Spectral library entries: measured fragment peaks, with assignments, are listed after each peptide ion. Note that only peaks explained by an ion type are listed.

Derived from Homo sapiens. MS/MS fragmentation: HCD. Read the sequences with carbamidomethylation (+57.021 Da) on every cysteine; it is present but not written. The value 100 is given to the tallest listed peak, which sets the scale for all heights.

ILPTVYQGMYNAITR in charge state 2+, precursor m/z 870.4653
• 101.072 26 <Imm-Q>
• 136.076 23 <Imm-Y>
• 175.119 37 <y1>
• 199.181 32 <a2>
• 227.175 17 <b2>
• 280.166 55 <PTV-18 internal>
• 298.176 40 <PTV internal>
• 411.260 12 <LPTV internal>
• 737.391 17 <y6>
• 757.377 21 <y13^2+>
• 925.458 88 <y8>
• 1036.489 14 <y9-17>
• 1053.516 66 <y9>
• 1216.579 100 <y10>
• 1315.646 28 <y11>
• 1416.681 19 <y12>
• 1513.755 38 <y13>
Match confidence: very high

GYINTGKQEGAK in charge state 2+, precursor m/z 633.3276
• 129.102 98 <y1-18>
• 130.086 25 <y1-17>
• 136.075 36 <Imm-Y>
• 147.112 34 <y1>
• 193.097 100 <a2>
• 216.097 15 <NT internal>
• 221.091 45 <b2>
• 228.133 20 <IN internal>
• 275.171 18 <y3>
• 334.174 13 <b3>
• 404.211 13 <y4>
• 458.226 14 <y9-17^2+>
• 466.741 26 <y9^2+>
• 523.283 25 <y10^2+>
• 532.270 26 <y5>
• 717.386 49 <y7>
• 818.433 52 <y8>
• 915.449 29 <y9-17>
• 932.476 92 <y9>
• 1045.560 21 <y10>
Match confidence: very high

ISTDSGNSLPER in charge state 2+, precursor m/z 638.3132
• 171.076 9 <ST-18 internal>
• 173.128 28 <a2>
• 175.119 16 <y1>
• 183.113 10 <b2-18>
• 189.087 9 <ST internal>
• 201.123 29 <b2>
• 203.067 3 <DS internal>
• 217.082 12 <TD internal>
• 284.160 11 <b3-18>
• 286.103 4 <STD-18 internal>
• 304.114 13 <STD internal>
• 384.187 4 <y3-17>
• 401.214 100 <y3>
• 417.198 3 <b4>
• 514.295 21 <y4>
• 529.248 27 <y10-18^2+>
• 601.330 38 <y5>
• 715.374 20 <y6>
• 755.363 4 <y7-17>
• 772.394 43 <y7>
• 842.401 4 <y8-17>
• 859.425 57 <y8>
• 974.449 42 <y9>
• 1057.486 4 <y10-18>
• 1075.497 54 <y10>
• 1144.519 4 <y11-18>
• 1145.530 4 <y11-18 iso1>
• 1162.534 55 <y11>
Match confidence: very high